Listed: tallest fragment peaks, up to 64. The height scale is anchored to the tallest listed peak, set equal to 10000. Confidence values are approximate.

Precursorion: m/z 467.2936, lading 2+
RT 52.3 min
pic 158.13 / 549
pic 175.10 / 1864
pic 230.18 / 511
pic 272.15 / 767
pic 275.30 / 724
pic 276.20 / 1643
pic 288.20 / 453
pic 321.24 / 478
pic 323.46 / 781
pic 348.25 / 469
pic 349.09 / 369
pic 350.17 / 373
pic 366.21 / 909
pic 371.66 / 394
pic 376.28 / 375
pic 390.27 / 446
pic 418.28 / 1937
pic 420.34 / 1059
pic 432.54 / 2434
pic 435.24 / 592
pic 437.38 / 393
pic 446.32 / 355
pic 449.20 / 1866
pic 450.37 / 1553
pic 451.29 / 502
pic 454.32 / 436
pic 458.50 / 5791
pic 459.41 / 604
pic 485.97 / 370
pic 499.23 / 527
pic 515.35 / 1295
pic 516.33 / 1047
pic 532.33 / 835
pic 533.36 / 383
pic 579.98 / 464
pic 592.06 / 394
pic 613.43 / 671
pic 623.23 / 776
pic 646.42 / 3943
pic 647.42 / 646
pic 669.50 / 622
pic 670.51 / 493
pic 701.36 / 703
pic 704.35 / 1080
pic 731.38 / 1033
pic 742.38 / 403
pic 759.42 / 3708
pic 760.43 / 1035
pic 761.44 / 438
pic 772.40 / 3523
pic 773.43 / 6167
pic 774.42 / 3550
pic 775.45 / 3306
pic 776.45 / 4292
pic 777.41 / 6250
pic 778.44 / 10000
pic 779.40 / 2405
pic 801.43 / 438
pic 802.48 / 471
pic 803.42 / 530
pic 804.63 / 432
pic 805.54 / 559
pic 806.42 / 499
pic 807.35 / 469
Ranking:
* (tmtpro)-LGGGGLR | 0.90
Mods: a TMTpro tag on the N-terminus | Chemical formula: C34[13C]7H73N11[15N]2O11 | Calculated mass: 932.5728 Da | Mass error: -0.2 ppm | Share of listed intensity explained: 25% | Cleavages seen: 4 of 6 | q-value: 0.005 | Source protein: RNA-binding protein MEX3A (MEX3A, A1L020) | Position in protein: 455-461
What each peak is: 158.13 (y_1-NH3) | 175.10 (y_1) | 288.20 (y_2) | 390.27 (a_1) | 418.28 (b_1) | 458.50 (precursor-H2O 2+) | 499.23 (y_6-NH3) | 515.35 (b_3-NH3) | 532.33 (b_3) | 533.36 (b_3 isotope) | 646.42 (b_5) | 647.42 (b_5 isotope) | 759.42 (b_6) | 760.43 (b_6 isotope)

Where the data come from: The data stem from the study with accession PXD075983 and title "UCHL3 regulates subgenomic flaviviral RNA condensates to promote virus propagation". Sampled organism(s): Homo sapiens. Experimental condition: strain: HEK293; material: streptavidin pulldown of cell lysate; extract: biotinylated proteins (BASU proximity labelling, streptavidin enrichment); mixed conditions: ZIKV sfRNA-BoxB or control RNA motif, Zika virus or mock infection. Proteins were digested with trypsin. These are CID spectra acquired on Q Exactive HF. MS2 resolution: low (0.5 m/z tolerance).